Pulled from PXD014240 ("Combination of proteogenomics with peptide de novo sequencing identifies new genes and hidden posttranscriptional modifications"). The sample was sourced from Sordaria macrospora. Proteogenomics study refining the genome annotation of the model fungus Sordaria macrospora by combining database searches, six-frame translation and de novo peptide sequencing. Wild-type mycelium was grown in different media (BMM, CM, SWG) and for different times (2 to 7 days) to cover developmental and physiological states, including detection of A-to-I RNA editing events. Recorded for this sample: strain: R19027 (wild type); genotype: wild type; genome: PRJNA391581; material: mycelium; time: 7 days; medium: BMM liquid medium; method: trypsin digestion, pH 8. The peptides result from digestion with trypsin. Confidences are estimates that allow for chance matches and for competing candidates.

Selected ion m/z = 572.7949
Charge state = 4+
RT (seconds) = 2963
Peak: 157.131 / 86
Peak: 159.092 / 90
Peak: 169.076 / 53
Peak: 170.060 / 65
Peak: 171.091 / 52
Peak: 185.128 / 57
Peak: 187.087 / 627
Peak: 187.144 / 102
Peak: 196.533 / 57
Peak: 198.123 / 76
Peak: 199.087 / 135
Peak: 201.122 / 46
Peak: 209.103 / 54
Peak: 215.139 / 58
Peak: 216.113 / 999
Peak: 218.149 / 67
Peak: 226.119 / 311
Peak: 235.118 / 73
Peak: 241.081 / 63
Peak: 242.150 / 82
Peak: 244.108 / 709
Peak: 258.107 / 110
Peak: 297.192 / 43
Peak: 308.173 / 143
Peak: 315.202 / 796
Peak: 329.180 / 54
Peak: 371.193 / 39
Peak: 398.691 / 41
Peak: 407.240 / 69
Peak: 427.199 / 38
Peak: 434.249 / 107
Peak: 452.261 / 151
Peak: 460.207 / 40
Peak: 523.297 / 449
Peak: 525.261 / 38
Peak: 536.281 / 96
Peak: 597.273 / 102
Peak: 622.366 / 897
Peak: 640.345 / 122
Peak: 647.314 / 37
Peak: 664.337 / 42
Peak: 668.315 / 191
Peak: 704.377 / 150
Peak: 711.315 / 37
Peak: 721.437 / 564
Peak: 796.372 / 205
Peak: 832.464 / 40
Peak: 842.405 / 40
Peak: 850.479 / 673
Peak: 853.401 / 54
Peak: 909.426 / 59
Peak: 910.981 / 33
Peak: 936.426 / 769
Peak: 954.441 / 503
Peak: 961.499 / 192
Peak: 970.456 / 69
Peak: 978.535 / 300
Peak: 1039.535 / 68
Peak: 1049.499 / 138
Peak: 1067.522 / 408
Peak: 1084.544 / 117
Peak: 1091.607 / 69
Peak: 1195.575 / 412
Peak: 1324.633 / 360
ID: GWPQFSHAQGTLQEVVAHPAK
Match probability: 99%
Also possible: none
Mods: none | Elemental formula: C104H154N30O29 | Calculated monoisotopic mass: 2287.1498 Da | Precursor mass error: +0.3 ppm | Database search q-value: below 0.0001 | Protein match: Enoyl reductase (ER) domain-containing protein (SMACR_06812, A0A8S8ZI93) | Measured neutral mass: 2287.150 Da | Order not shown by the fragments: G1-W2, P3-L12, A20-K21
Peak labels: [(159.092, "immonium W"), (187.144, "internal TL-CO"), (198.123, "internal PQ-CO"), (201.122, "y2-NH3+"), (209.103, "internal HA"), (215.139, "internal TL"), (216.113, "a2+"), (218.149, "y2+"), (226.119, "internal PQ"), (235.118, "internal HP"), (242.150, "internal LQ"), (244.108, "b2+"), (258.107, "internal QE"), (297.192, "y3-H2O+"), (308.173, "internal VAH"), (315.202, "y3+"), (371.193, "internal LQE"), (407.240, "internal VVAH"), (434.249, "y4-H2O+"), (452.261, "y4+"), (523.297, "y5+"), (597.273, "internal PQFSH"), (622.366, "y6+"), (668.315, "internal PQFSHA"), (721.437, "y7+"), (832.464, "y8-H2O+"), (850.479, "y8+"), (978.535, "y9+")]